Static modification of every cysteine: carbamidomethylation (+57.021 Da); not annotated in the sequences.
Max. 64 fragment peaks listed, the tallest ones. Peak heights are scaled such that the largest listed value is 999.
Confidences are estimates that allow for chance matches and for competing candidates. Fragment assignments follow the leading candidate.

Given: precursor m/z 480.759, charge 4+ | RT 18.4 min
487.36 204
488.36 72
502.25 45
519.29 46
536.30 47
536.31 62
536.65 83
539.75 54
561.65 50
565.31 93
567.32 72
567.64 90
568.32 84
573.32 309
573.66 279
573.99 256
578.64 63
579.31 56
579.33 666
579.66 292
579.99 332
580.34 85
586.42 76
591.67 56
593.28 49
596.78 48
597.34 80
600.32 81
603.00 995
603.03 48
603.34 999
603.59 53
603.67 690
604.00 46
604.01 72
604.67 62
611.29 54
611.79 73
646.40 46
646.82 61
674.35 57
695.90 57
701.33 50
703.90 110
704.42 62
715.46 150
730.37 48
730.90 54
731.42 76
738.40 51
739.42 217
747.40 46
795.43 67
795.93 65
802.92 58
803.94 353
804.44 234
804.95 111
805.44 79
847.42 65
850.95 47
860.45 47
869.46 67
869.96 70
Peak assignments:
487.36 → y4
488.36 → y4 iso1
536.65 → y13^3
568.32 → y9^2 or y5-H2O
579.33 → y14^3
586.42 → y5
603.67 → b10^2
703.90 → y11^2
715.46 → y6
739.42 → y12^2
803.94 → y13^2
Possible peptides:
  IAEEADRKYEEVARKL 99%
Mods: none
Explained intensity: 29%
Bonds covered: 7 of 15
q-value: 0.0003
Observed mass: 1919.007 Da
Specificity: one end was not made by the enzyme
Order not fixed by the main ion series: I1-A2, D6-E10, A13-L16

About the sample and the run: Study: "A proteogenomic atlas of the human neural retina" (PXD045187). Species: Homo sapiens. Experimental condition: material: neural retina; clinical group: healthy (no visual impairment). The protein sample was treated with chymotrypsin for digestion. Instrument | timsTOF Pro 2. MS2 resolution: low (0.5 m/z tolerance).